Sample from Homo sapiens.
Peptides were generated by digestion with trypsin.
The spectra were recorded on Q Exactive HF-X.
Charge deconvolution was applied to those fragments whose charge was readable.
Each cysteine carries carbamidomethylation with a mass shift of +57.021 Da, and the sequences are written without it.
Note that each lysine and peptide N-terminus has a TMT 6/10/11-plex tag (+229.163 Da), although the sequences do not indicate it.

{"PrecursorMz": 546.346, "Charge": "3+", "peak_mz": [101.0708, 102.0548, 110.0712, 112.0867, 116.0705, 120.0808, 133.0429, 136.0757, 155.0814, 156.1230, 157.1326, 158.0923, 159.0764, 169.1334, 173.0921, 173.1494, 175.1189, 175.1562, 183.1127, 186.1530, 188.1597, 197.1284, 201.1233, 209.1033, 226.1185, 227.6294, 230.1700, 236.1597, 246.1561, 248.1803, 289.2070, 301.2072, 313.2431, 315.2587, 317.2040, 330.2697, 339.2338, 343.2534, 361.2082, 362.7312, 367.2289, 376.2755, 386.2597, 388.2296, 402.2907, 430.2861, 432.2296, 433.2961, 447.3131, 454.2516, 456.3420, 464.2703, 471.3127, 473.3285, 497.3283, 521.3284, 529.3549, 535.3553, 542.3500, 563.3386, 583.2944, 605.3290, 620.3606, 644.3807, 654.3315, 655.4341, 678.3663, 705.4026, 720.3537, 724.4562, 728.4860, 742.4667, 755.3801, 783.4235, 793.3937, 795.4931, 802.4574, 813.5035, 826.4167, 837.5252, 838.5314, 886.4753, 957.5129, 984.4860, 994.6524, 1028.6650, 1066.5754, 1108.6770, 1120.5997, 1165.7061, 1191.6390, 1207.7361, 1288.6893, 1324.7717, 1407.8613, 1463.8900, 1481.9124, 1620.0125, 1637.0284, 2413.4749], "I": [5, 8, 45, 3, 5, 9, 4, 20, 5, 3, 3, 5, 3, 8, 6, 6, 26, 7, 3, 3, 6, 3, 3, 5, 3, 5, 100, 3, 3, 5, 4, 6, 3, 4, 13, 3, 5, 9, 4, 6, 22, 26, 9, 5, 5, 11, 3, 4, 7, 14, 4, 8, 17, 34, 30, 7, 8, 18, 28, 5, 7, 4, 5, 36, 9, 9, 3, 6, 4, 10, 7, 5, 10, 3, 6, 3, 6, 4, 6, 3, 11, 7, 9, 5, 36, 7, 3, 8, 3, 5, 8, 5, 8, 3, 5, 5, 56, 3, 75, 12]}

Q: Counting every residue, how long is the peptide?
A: 8 residues in total.

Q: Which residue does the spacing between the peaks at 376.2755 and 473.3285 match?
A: Gap: 97.0530 | Match: proline (P) | Residue mass: 97.0528

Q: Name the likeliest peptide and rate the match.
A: SIVN[Deamidated]YKPK (0.99)

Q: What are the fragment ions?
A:
136.0757	imm(Y)
230.1700	tag ion
289.2070	a1
317.2040	b1
376.2755	y1
402.2907	a2
430.2861	b2
473.3285	y2
497.3283	y4^2
529.3549	b3
644.3807	b4
1108.6770	y5
1207.7361	y6
1637.0284	precursor

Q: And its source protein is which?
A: Alpha-actinin-1 (ACTN1, P12814), residues 677 to 684.

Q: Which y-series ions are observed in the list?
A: y1, y2, y4, y5 and y6.

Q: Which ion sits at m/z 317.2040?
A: Peak at m/z 317.2040, assigned b1: the first residue (S), charge 1+.

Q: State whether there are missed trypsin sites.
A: No missed cleavages.